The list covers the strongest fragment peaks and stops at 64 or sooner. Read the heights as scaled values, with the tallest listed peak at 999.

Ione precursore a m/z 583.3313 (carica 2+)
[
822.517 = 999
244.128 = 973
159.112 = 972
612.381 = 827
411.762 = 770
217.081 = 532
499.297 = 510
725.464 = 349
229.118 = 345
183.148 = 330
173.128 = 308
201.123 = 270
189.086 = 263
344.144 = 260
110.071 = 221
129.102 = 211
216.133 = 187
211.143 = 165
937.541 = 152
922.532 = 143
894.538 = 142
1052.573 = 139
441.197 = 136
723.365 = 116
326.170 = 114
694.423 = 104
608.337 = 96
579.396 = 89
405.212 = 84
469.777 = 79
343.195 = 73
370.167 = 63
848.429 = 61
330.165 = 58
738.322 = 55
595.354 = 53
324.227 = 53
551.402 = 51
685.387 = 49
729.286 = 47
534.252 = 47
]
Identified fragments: [(244.128, "y2"), (343.195, "y3"), (499.297, "y4"), (612.381, "y5"), (725.464, "y6"), (822.517, "y7"), (411.762, "y7++"), (937.541, "y8"), (1052.573, "y9"), (229.118, "b2"), (344.144, "b3"), (441.197, "b4"), (922.532, "b8"), (326.170, "y3-NH3"), (595.354, "y5-NH3"), (201.123, "a2"), (894.538, "a8"), (183.148, "internal PI-CO"), (211.143, "internal PI"), (324.227, "internal PIL"), (579.396, "internal PILRV")]
Sequence: IDDPILRVPQ, firm, 99%
Error: -1.9 ppm | Share of listed intensity explained: 66% | Protein match: Probable M18 family aminopeptidase 2 (apeB, I7FLC6) | Organism: Mycolicibacterium smegmatis | Precursor neutral mass: 1164.648 Da | Termini: one end was not made by the enzyme | Order taken from the database: P9-Q10

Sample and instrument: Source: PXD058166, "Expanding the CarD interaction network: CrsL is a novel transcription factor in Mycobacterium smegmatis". The origin of the sample is Mycolicibacterium smegmatis. Experimental condition: material: cells; genotype: ApeB-FLAG; treatment: anhydrotetracycline induction; dose: 10 ng/mL anhydrotetracycline; time: stationary phase (24 h); medium: Middlebrook 7H9 with 0.2% glycerol and 0.05% Tween 80; extract: anti-FLAG immunoprecipitation eluate. Proteins were subjected to digestion with trypsin. Instrument: Orbitrap Fusion Lumos (fragmentation by HCD).